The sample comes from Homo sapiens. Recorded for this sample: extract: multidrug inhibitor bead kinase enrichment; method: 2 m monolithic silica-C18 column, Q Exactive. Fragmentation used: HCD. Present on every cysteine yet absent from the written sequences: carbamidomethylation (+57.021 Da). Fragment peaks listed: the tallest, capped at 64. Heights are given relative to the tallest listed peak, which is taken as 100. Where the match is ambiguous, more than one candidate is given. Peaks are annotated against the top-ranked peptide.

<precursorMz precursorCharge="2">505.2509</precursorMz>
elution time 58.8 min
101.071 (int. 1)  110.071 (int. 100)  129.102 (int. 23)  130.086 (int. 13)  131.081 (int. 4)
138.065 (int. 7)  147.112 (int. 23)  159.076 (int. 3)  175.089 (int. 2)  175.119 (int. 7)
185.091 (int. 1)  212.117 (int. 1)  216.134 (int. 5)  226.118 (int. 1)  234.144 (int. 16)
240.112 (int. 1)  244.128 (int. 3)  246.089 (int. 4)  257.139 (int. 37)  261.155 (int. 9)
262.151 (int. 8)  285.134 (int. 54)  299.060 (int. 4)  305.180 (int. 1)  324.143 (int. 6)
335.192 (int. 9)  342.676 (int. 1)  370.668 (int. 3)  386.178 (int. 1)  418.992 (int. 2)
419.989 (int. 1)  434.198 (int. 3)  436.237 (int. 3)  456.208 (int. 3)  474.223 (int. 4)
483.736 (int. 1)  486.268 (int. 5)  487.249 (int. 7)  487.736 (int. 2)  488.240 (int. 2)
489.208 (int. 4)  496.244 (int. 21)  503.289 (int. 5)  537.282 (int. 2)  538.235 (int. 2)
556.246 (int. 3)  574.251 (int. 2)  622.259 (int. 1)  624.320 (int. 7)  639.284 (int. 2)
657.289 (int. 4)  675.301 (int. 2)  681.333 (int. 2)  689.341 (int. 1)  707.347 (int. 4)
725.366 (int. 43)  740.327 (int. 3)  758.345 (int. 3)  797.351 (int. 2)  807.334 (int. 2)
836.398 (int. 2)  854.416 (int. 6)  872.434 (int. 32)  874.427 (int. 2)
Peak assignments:
y1+ 147.112
y2+ 234.144
y3+ 335.192
y4+ 436.237
y5+ 537.282
y6+ 624.320
y7+ 725.366
y8+ 872.434
b2+ 285.134
b3+ 386.178
b6+ 675.301
y1-H2O+ 129.102
y1-NH3+ 130.086
y2-H2O+ 216.134
y7-H2O+ 707.347
y8-H2O+ 854.416
b5-H2O+ 556.246
b6-H2O+ 657.289
b7-H2O+ 758.345
a2+ 257.139
parent-H2O++ 496.244
imm. H 110.071
Best hit: HFTSTTTSK [very strong, 99%]
Modifications: none; Chemical formula: C43H68N12O16; Monoisotopic mass: 1008.4876 Da; Error: -0.4 ppm; Matched intensity: 76%; Backbone bonds with an ion: 8 of 8; Protein match: Insulin-like growth factor 1 receptor (IGF1R, P08069); Protein positions: 494-502; Organism: Homo sapiens; Precursor neutral mass: 1008.487 Da; Order not shown by the fragments: none